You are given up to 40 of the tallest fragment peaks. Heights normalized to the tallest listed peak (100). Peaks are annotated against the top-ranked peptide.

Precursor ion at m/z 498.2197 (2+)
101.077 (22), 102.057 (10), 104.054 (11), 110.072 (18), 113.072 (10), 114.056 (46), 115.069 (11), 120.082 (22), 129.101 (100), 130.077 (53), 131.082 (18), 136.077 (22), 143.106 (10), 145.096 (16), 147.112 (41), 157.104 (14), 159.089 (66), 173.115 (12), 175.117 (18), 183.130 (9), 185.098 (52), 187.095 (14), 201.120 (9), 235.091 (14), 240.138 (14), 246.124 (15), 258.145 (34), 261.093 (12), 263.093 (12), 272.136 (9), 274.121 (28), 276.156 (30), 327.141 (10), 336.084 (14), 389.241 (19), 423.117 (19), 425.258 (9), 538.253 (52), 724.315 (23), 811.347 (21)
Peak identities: y1 = 147.112, y2 = 276.156, y3 = 389.241, y5 = 724.315, y6 = 811.347, b1 = 114.056, y2-H2O = 258.145, internal SWC[Methylthio] = 423.117, immonium W = 159.089
Best candidate: [Acetyl]-AASWC[Methylthio]IEK (secure)
Mods: acetylation on the N-terminus and methylthio (MMTS) blocking on C5; Calculated monoisotopic mass: 994.4252 Da; Precursor error: -0.4 ppm; Matched intensity: 32%; Cleavages seen: 6 of 7; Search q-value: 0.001; Residues the ladder does not order: W4-C5

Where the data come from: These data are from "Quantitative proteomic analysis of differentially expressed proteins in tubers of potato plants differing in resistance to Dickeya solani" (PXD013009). The specimen is from Solanum tuberosum. Digestion enzyme: trypsin. Tandem mass spectra were obtained on Q Exactive.